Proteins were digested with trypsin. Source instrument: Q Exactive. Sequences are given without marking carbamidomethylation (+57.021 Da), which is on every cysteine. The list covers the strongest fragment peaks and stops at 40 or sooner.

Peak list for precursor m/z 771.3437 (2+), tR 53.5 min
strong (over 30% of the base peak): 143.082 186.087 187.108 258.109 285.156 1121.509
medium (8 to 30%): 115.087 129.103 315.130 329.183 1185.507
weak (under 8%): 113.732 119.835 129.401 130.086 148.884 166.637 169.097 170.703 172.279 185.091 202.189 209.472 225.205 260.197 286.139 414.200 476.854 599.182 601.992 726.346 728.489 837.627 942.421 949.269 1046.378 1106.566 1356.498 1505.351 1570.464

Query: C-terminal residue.
K (lysine).

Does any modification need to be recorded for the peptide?
Yes. Modification(s): oxidation on M12.

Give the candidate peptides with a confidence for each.
AADVGADDTGFM[+15.9949]DIK
Confidence in the match: confident, 99%

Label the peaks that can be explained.
a2	115.087
y1-H2O	129.103
y1-NH3	130.086
b2	143.082
b3	258.109
y2	260.197
ADV internal	286.139
b5	414.200
y6	726.346
y8	942.421
y11-CH4SO	1121.509
y11	1185.507

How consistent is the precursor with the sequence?
We calculate m/z 771.3430, so the error is +0.8 ppm.